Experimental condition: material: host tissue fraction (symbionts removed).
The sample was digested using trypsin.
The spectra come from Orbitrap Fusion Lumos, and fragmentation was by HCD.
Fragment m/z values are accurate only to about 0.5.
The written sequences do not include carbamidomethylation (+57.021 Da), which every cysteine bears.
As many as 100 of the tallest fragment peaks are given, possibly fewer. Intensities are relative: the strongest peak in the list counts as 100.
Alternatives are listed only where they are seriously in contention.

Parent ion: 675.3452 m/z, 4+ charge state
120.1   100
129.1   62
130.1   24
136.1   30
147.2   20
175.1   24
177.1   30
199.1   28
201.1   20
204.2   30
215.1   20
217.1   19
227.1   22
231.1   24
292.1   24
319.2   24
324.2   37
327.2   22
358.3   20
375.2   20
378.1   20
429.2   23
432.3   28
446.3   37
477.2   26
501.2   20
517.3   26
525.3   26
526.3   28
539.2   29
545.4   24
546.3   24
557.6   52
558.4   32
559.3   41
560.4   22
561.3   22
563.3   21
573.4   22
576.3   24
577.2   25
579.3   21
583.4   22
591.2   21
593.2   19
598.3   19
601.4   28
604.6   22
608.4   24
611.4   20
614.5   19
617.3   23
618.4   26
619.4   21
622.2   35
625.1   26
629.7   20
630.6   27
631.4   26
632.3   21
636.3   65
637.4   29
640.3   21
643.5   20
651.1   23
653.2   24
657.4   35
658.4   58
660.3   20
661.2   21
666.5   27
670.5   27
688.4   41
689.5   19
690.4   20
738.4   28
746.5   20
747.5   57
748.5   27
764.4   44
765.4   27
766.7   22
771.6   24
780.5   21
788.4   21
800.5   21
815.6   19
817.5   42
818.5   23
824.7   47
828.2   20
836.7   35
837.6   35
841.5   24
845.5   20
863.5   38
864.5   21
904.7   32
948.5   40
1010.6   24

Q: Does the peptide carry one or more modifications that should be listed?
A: No, none.

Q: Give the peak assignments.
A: imm F 120.1, y1-H2O 129.1, imm Y 136.1, y1 147.2, y2 204.2, b2 292.1, y3 319.2, b6^2 358.3, y4 432.3, y5 579.3, b5 or y6-H2O 618.4, y6 636.3, y6 iso1 637.4, y12^2 670.5, y7 764.4, y7 iso1 765.4, b14^2 780.5, y15^2 828.2, y8 863.5, y8 iso1 864.5, y9 1010.6

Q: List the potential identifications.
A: YKPTQPEISSEVVTEFVQGFLDGK
Posterior probability: 0.99

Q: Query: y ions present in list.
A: y1, y2, y3, y4, y5, y6, y7, y8, y9, y12 and y15.

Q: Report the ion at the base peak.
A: For m/z 120.1, the assignment is imm F: the immonium ion of phenylalanine.

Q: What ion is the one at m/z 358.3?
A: The ion b6^2 accounts for m/z 358.3: the first 6 residues (YKPTQP), charge 2+.

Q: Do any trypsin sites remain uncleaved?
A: It has none.